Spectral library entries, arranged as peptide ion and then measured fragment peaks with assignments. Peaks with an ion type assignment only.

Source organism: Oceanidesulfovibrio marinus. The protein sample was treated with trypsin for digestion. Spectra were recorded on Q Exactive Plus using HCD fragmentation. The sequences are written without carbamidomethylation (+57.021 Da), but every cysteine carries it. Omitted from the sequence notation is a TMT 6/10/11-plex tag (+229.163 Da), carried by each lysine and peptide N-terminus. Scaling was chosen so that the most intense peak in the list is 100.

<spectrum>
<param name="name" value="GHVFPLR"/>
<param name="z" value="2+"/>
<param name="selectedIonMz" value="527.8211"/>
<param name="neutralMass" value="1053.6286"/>
<mzs>110.071 112.087 120.081 158.092 175.119 230.170 287.191 335.697 368.227 385.256 424.250 495.321 523.317 532.322 631.392 670.387 768.447 880.523</mzs>
<intensities>100 6 13 11 87 47 9 7 18 6 18 7 19 7 5 32 6 6</intensities>
<assignment>"imm. H" "imm. R-NH3" "imm. F" "y1-NH3" "y1" "intact tag" "b1" "b4^2+" "y3-NH3" "y3" "b2" "a3" "b3" "y4" "y5" "b4" "y6" "b6"</assignment>
</spectrum>
Confidence in the match: 0.95

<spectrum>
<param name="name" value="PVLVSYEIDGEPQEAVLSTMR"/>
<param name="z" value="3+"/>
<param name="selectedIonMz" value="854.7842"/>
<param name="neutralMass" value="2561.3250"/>
<mzs>102.055 136.075 175.119 187.071 198.123 223.108 226.118 229.118 230.170 251.102 258.108 286.139 293.113 302.098 306.159 355.160 380.144 407.207 426.198 426.290 494.238 508.761 525.266 539.375 557.782 566.294 607.322 638.443 706.392 707.465 725.475 777.428 870.528 888.540 906.470 1017.583 1034.528 1130.665 1131.578 1245.693 1302.708 1317.641 1431.755</mzs>
<intensities>18 50 23 11 10 8 50 8 22 8 6 10 12 10 8 32 13 10 20 15 31 6 6 29 9 55 31 60 21 20 34 27 12 15 32 62 7 15 100 12 9 11 30</intensities>
<assignment>"imm. E" "imm. Y" "y1" "int. GE" "int. PQ-CO" "int. SY-CO" "int. PQ" "int. ID" "intact tag" "int. SY" "int. QE" "int. IDG" "int. YE" "int. DGE" "y2" "int. EPQ" "int. SYE" "y3" "int. PQEA" "b2" "y4" "y9-H2O^2+" "int. PQEAV" "b3" "y10-NH3^2+" "y10^2+" "y5" "b4" "y6" "b5-H2O" "b5" "y7" "b6-H2O" "b6" "y8" "b7" "y9" "b8" "y10" "b9" "b10" "y12" "b11"</assignment>
</spectrum>
Confidence in the match: 0.99